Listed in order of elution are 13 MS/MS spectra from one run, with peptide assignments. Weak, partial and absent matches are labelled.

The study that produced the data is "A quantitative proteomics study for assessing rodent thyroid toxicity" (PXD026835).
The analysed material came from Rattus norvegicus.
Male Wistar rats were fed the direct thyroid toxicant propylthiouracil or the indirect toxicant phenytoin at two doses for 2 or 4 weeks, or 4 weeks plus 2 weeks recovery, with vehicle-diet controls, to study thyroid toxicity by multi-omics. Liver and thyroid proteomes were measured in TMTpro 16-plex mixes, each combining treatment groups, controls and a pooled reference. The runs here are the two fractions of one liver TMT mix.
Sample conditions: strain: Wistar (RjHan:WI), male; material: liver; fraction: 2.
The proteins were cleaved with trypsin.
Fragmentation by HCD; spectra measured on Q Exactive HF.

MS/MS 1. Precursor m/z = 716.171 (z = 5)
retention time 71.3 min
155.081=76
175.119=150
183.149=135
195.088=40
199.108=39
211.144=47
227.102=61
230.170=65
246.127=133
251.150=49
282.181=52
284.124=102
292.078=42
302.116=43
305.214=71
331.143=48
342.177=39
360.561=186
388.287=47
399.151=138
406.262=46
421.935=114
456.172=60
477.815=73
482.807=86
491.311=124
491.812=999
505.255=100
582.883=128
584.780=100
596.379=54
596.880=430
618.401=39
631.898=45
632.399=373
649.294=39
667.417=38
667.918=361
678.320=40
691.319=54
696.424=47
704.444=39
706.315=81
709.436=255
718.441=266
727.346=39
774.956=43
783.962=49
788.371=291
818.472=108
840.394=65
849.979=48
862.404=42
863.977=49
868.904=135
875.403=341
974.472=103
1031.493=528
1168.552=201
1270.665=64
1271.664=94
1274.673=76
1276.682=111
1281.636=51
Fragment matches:
175.119 y1
505.255 y4
691.319 y6
788.371 y7
875.403 y8
974.472 y9
1031.493 y10
1168.552 y11
584.780 y11^2+
1281.636 y12
727.346 y14^2+
840.394 y16^2+
868.904 y17^2+
406.262 b1
491.812 b4^2+
596.880 b6^2+
632.399 b7^2+
667.918 b8^2+
718.441 b9^2+
783.962 b10^2+
863.977 b11^2+
482.807 b4-18^2+
709.436 b9-18^2+
774.956 b10-18^2+
155.081 int(GP)
183.149 int(PI-28)
195.088 int(HG)
199.108 int(PE-28)
211.144 int(PI)
227.102 int(PE)
251.150 int(LH)
282.181 int(PIA)
284.124 int(GPE)
292.078 int(MC[Carbamidomethyl])
331.143 int(C[Carbamidomethyl]IG)
399.151 int(PEGD)
649.294 int(PEGDLH)
305.214 whole tag
Best candidate: [TMTpro]-TSGK[TMTpro]PIAATMC[Carbamidomethyl]IGPEGDLHGVSPGEC[Carbamidomethyl]AVR at M+1
Assignment confidence: 99%
Theoretical neutral mass: 3574.8191 Da
Bond coverage: 20 of 28
Neutral mass: 3575.819 Da (M+1 peak)

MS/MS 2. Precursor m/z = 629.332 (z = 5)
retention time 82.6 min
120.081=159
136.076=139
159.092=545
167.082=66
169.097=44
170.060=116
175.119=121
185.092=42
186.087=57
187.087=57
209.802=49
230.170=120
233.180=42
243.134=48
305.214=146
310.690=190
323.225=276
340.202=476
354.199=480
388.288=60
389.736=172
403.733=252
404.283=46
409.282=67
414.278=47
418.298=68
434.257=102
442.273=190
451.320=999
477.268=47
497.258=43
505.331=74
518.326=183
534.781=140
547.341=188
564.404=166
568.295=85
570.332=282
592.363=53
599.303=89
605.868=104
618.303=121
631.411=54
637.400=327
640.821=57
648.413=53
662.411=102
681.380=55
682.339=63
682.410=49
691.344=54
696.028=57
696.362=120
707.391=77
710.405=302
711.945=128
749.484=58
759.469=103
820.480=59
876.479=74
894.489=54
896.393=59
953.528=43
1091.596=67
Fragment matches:
451.320 y1
637.400 y2
442.273 b1
570.332 b2
707.391 b3
354.199 b3^2+
403.733 b4^2+
953.528 b5
477.268 b5^2+
534.781 b6^2+
599.303 b7^2+
310.690 y2-17^2+
640.821 b8-18^2+
691.344 b9-18^2+
414.278 a1
186.087 int(GQ)
120.081 Imm-F
159.092 Imm-W
305.214 whole tag
Best candidate: [TMTpro]-HQHVFDETTLNSFM[Oxidation]GLGQAAWK[TMTpro] at M+1
Assignment confidence: 80%
Neutral mass: 3141.624 Da (M+1 peak)

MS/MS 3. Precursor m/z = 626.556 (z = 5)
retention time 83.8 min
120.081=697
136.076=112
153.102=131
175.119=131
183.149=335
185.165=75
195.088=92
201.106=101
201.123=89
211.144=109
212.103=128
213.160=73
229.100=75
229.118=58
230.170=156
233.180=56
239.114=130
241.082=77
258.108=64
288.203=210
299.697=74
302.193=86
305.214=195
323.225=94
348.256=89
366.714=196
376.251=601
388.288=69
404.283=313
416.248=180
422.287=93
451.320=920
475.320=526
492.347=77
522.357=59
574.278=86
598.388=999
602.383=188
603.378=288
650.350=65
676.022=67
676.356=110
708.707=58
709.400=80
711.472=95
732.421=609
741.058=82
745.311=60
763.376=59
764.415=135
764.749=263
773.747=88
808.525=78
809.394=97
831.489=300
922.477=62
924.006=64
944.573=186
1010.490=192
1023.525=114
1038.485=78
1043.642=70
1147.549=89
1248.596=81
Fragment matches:
451.320 y1
598.388 y2
299.697 y2^2+
711.472 y3
808.525 y4
376.251 b1
475.320 b2
603.378 b3
732.421 b4
831.489 b5
944.573 b6
1043.642 b7
676.022 b16^3+
773.747 b19^3+
348.256 a1
183.149 int(PI-28)
185.165 int(VL-28)
195.088 int(HG)
201.123 int(VT)
211.144 int(PI)
213.160 int(VL)
229.118 int(EV)
239.114 int(TH)
258.108 int(QE)
120.081 Imm-F
305.214 whole tag
676.356 b16^3+ isotope
Best candidate: [TMTpro]-AVQEVLVTHGEDTADRPPVPIFK[TMTpro] at M+2
Assignment confidence: 99%
Theoretical neutral mass: 3125.7370 Da
Bond coverage: 12 of 22
Neutral mass: 3127.744 Da (M+2 peak)

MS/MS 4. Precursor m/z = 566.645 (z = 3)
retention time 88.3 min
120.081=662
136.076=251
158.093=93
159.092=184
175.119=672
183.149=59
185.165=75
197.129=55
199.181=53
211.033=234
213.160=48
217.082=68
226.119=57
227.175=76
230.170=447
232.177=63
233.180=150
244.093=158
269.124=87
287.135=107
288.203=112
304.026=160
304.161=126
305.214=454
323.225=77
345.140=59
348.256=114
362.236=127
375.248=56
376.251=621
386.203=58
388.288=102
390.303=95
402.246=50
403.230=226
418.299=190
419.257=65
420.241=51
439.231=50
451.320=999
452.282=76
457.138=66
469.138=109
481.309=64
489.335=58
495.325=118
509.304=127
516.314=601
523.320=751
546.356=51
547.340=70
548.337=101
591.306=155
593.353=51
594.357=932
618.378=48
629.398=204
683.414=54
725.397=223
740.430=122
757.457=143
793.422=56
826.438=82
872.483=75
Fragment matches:
175.119 y1
304.161 y2
403.230 y3
516.314 y4
629.398 y5
757.457 y6
872.483 y7
376.251 b1
523.320 b2
594.357 b3
725.397 b4
826.438 b5
158.093 y1-17
287.135 y2-17
386.203 y3-17
740.430 y6-17
348.256 a1
495.325 a2
185.165 int(LV-28)
199.181 int(IL-28)
213.160 int(LV)
217.082 int(TN[Deamidated])
227.175 int(IL)
244.093 int(N[Deamidated]Q)
345.140 int(TN[Deamidated]Q)
120.081 Imm-F
305.214 whole tag
Best candidate: [TMTpro]-AFAMTN[Deamidated]QILVER
Assignment confidence: 99%
Theoretical neutral mass: 1696.9143 Da
Bond coverage: 11 of 11
Neutral mass: 1696.913 Da

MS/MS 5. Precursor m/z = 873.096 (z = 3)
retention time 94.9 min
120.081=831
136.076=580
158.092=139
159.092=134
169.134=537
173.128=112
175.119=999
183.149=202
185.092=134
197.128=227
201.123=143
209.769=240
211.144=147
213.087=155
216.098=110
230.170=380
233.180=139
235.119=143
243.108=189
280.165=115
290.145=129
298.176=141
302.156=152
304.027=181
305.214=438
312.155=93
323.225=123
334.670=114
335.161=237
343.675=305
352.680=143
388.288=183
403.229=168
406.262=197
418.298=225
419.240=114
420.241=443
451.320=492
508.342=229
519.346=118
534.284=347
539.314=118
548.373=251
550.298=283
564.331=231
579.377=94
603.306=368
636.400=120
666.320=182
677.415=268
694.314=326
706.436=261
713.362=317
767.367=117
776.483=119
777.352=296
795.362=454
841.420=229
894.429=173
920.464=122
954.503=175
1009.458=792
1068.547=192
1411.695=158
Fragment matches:
175.119 y1
290.145 y2
403.229 y3
550.298 y4
713.362 y5
841.420 y6
954.503 y7
1068.547 y8
1411.695 y11
420.241 b1
534.284 b2
694.314 b3
795.362 b4
894.429 b5
1009.458 b6
158.092 y1-17
777.352 b4-18
666.320 a3
767.367 a4
169.134 int(PV-28)
173.128 int(TV-28)
185.092 int(DP-28)
197.128 int(PV)
201.123 int(TV)
213.087 int(DP)
216.098 int(TN)
243.108 int(NQ)
280.165 int(PVT-18)
298.176 int(PVT)
312.155 int(VDP)
120.081 Imm-F
136.076 Imm-Y
305.214 whole tag
Best candidate: [TMTpro]-DNC[Carbamidomethyl]TVDPVTNQNLQYFLDR at M+1
Assignment confidence: 99%
Theoretical neutral mass: 2615.2611 Da
Bond coverage: 15 of 18
Neutral mass: 2616.266 Da (M+1 peak)

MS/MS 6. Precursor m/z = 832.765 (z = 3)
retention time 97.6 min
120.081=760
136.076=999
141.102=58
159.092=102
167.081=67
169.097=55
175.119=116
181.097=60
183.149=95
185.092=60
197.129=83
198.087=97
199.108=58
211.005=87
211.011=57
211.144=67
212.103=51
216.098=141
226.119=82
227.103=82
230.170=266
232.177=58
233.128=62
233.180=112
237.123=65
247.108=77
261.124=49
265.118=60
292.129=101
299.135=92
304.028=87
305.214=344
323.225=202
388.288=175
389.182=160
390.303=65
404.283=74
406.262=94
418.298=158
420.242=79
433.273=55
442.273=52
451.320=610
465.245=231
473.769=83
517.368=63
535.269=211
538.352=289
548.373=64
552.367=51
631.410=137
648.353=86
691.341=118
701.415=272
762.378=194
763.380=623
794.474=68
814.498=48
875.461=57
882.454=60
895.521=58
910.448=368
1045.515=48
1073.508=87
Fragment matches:
451.320 y1
538.352 y2
701.415 y3
814.498 y4
420.242 b1
535.269 b2
648.353 b3
763.380 b4
910.448 b5
1073.508 b6
882.454 a5
1045.515 a6
198.087 int(TN-18)
216.098 int(TN)
237.123 int(YT-28)
247.108 int(YT-18)
265.118 int(YT)
292.129 int(YQ)
120.081 Imm-F
136.076 Imm-Y
305.214 whole tag
Best candidate: [TMTpro]-DDLDFYTNTYQIYSK[TMTpro] at M+2
Assignment confidence: 98%
Theoretical neutral mass: 2493.2561 Da
Bond coverage: 10 of 14
Neutral mass: 2495.273 Da (M+2 peak)

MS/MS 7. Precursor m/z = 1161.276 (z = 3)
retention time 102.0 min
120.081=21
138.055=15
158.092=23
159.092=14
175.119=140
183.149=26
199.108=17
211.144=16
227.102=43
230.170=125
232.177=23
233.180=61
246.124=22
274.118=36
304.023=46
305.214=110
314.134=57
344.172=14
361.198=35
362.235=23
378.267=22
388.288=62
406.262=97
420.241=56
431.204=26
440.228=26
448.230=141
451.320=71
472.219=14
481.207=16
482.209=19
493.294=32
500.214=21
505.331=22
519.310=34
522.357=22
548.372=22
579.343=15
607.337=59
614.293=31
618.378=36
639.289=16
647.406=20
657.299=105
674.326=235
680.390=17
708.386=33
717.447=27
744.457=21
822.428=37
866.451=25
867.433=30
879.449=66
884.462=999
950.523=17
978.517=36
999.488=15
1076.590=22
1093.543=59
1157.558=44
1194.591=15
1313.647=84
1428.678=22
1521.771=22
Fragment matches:
175.119 y1
361.198 y2
448.230 y3
674.326 y5
884.462 y7
999.488 y8
1157.558 y10
1313.647 y12
1428.678 y13
406.262 b1
493.294 b2
607.337 b3
708.386 b4
822.428 b5
879.449 b6
978.517 b7
1093.543 b8
1194.591 b9
1521.771 b12
158.092 y1-17
344.172 y2-17
431.204 y3-17
657.299 y5-17
866.451 y7-18
867.433 y7-17
378.267 a1
579.343 a3
680.390 a4
950.523 a7
183.149 int(PI-28)
199.108 int(PE-28)
211.144 int(PI)
227.102 int(PE)
246.124 int(SW-28)
274.118 int(SW)
314.134 int(PES)
500.214 int(PESW)
647.406 int(DK[TMTpro]V)
159.092 Imm-W
305.214 whole tag
Best candidate: [TMTpro]-TSNTNGVDTVLDK[TMTpro]VDGVSADPIPESWR at M+1
Assignment confidence: 99%
Theoretical neutral mass: 3479.8029 Da
Bond coverage: 19 of 26
Neutral mass: 3480.806 Da (M+1 peak)

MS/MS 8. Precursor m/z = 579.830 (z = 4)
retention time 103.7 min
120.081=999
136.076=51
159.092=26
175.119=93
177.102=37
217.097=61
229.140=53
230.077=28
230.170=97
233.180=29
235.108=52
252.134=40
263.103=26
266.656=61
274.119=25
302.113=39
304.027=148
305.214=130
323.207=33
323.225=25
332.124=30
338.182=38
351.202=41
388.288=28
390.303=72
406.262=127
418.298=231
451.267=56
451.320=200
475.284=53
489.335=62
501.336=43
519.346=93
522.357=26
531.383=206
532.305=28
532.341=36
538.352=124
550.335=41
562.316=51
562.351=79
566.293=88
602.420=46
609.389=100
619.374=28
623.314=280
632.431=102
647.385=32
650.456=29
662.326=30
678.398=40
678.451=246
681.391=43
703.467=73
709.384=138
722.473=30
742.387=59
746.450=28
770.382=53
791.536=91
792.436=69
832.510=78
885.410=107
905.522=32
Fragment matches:
451.320 y1
538.352 y2
609.389 y3
722.473 y4
418.298 b1
531.383 b2
678.451 b3
791.536 b4
390.303 a1
650.456 a3
230.077 int(ND)
274.119 int(C[Carbamidomethyl]L)
120.081 Imm-F
305.214 whole tag
Best candidate: [TMTpro]-ILFIVGENDQC[Carbamidomethyl]LASK[TMTpro] at M+1
Assignment confidence: 99%
Theoretical neutral mass: 2314.2852 Da
Bond coverage: 8 of 14
Neutral mass: 2315.291 Da (M+1 peak)

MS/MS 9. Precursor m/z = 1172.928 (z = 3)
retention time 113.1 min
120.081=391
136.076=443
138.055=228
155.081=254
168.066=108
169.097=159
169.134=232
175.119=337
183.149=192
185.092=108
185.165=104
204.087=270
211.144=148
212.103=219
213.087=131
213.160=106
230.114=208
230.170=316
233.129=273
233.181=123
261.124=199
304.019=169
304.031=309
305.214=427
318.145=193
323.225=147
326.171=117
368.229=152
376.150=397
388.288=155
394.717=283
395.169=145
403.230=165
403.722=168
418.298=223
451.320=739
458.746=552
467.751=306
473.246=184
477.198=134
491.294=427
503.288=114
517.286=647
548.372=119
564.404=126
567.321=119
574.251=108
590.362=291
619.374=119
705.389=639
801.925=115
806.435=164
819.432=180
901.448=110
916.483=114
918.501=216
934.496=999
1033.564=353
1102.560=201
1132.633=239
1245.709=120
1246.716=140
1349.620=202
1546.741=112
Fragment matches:
175.119 y1
491.294 b1
590.362 b2
705.389 b3
806.435 b4
934.496 b5
1033.564 b6
1132.633 b7
1245.709 b8
1349.620 y12-64
916.483 b5-18
318.145 int(PGY)
376.150 int(PYD)
477.198 int(PYDT)
574.251 int(PYDTP)
136.076 Imm-Y
305.214 whole tag
1246.716 b8 isotope
Best candidate: [TMTpro]-WVDTQVVLALPYDTPVPGYM[Oxidation]NNTVNTMR at M+2
Assignment confidence: 55%
Close rivals: [TMTpro]-WVDTQVVLALPYDTPVPGYMNNTVNTM[Oxidation]R at M+2 (35%)
The site of the modification is ambiguous.
Neutral mass: 3515.762 Da (M+2 peak)

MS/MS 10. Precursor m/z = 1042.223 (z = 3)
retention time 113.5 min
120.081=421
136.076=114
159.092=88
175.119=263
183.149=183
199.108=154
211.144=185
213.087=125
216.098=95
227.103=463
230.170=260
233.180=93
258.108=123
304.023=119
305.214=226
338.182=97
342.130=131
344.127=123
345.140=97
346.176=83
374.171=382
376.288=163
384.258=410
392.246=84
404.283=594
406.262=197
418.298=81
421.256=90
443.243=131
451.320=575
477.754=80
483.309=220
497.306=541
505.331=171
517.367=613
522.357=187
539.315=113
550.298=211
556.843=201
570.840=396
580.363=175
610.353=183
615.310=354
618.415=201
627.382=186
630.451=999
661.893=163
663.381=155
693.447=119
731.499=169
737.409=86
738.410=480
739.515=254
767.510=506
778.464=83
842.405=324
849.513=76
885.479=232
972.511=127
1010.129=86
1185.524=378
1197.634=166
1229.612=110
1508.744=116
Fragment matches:
175.119 y1
421.256 y3
550.298 y4
842.405 y6
1185.524 y9
1508.744 y12
404.283 b1
517.367 b2
630.451 b3
767.510 b4
384.258 b4^2+
497.306 b6^2+
570.840 b7^2+
627.382 b8^2+
661.893 b9-18^2+
376.288 a1
739.515 a4
183.149 int(PL-28)
199.108 int(PE-28)
211.144 int(PL)
227.103 int(PE)
344.127 int(PMD)
374.171 int(PEF)
120.081 Imm-F
136.076 Imm-Y
305.214 whole tag
Best candidate: [TMTpro]-VILHPEFLSSTSPLLPMDYEEFVR at M+1
Assignment confidence: 99%
Theoretical neutral mass: 3122.6323 Da
Bond coverage: 13 of 23
Neutral mass: 3123.647 Da (M+1 peak)

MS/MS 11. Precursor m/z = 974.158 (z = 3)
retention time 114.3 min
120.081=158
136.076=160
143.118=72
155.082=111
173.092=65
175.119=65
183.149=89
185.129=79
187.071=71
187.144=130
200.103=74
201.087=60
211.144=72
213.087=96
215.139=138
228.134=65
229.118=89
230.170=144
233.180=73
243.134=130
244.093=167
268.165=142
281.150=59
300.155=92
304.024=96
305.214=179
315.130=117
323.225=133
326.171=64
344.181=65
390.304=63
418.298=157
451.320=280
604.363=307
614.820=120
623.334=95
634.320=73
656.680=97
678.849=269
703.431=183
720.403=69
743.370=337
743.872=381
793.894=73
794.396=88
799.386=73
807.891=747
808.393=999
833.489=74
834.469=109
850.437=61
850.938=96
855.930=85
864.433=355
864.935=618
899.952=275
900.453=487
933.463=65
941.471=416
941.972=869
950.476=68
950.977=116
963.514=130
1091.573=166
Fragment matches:
281.150 y2
418.298 b1
604.363 b3
703.431 b4
834.469 b5
963.514 b6
1091.573 b7
614.820 b8^2+
678.849 b9^2+
743.370 b10^2+
807.891 b11^2+
864.433 b12^2+
899.952 b13^2+
950.476 b14^2+
941.471 b14-18^2+
390.304 a1
155.082 int(AT-18)
173.092 int(AT)
185.129 int(LA)
187.071 int(AD)
187.144 int(TI-28)
200.103 int(AGA)
201.087 int(EA)
215.139 int(TI)
228.134 int(GAV)
229.118 int(LD)
243.134 int(EL)
244.093 int(DAG)
300.155 int(ALD)
315.130 int(DAGA)
326.171 int(TIE-18)
344.181 int(TIE)
136.076 Imm-Y
305.214 whole tag
743.872 b10^2+ isotope
808.393 b11^2+ isotope
864.935 b12^2+ isotope
900.453 b13^2+ isotope
941.972 b14-18^2+ isotope
950.977 b14^2+ isotope
Best candidate: [TMTpro]-LADVMEQHQEELATIEALDAGAVY
Assignment confidence: 99%
Theoretical neutral mass: 2919.4496 Da
Bond coverage: 14 of 23
Neutral mass: 2919.452 Da

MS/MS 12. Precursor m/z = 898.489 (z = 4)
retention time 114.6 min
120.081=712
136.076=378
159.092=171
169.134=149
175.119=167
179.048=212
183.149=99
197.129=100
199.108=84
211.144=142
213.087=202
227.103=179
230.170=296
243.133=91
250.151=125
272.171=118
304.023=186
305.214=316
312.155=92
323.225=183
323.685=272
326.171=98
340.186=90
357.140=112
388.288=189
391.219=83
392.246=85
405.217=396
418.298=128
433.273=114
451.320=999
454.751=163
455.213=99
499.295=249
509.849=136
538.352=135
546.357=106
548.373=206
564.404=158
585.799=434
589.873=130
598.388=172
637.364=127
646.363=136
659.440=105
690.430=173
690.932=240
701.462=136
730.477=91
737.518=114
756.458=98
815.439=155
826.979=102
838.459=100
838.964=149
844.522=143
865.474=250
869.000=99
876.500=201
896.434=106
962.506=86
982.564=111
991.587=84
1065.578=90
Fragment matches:
451.320 y1
564.404 y2
701.462 y3
499.295 b2
250.151 b2^2+
646.363 b3
323.685 b3^2+
405.217 b4^2+
454.751 b5^2+
585.799 b7^2+
340.186 int(PLE)
120.081 Imm-F
136.076 Imm-Y
305.214 whole tag
Best candidate: [TMTpro]-GHFYVFDVLDQDGNIVNPLEIQAHLK[TMTpro] at M+1
Assignment confidence: 90%
Theoretical neutral mass: 3588.9226 Da
Bond coverage: 8 of 25
Neutral mass: 3589.927 Da (M+1 peak)

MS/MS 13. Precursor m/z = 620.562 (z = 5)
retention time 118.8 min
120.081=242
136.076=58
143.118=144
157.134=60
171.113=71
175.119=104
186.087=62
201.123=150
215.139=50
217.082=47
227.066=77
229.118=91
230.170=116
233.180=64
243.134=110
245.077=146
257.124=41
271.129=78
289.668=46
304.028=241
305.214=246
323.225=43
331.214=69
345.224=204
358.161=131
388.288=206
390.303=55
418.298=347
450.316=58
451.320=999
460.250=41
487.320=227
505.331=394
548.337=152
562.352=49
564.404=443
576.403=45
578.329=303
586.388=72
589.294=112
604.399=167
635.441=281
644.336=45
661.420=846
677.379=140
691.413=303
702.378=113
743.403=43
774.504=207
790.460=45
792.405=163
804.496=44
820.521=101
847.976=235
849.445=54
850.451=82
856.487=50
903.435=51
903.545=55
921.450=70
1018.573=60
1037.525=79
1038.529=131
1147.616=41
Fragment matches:
451.320 y1
564.404 y2
635.441 y3
820.521 y5
418.298 b1
505.331 b2
604.399 b3
661.420 b4
774.504 b5
903.545 b6
1018.573 b7
1147.616 b8
790.460 b9^2+
847.976 b10^2+
487.320 b2-18
586.388 b3-18
390.303 a1
576.403 a3
143.118 int(GL-28)
171.113 int(GL)
186.087 int(GQ)
201.123 int(DL-28)
215.139 int(LE-28)
217.082 int(ED-28)
227.066 int(ED-18)
229.118 int(DL)
243.134 int(LE)
245.077 int(ED)
257.124 int(GQA)
358.161 int(LED)
548.337 int(K[TMTpro]D)
562.352 int(EK[TMTpro])
677.379 int(DEK[TMTpro])
792.405 int(DEK[TMTpro]D)
305.214 whole tag
Best candidate: [TMTpro]-LSVGLEDEK[TMTpro]DLLEDLGQALK[TMTpro] at M+1
Assignment confidence: 99%
Theoretical neutral mass: 3096.7740 Da
Bond coverage: 14 of 19
Neutral mass: 3097.774 Da (M+1 peak)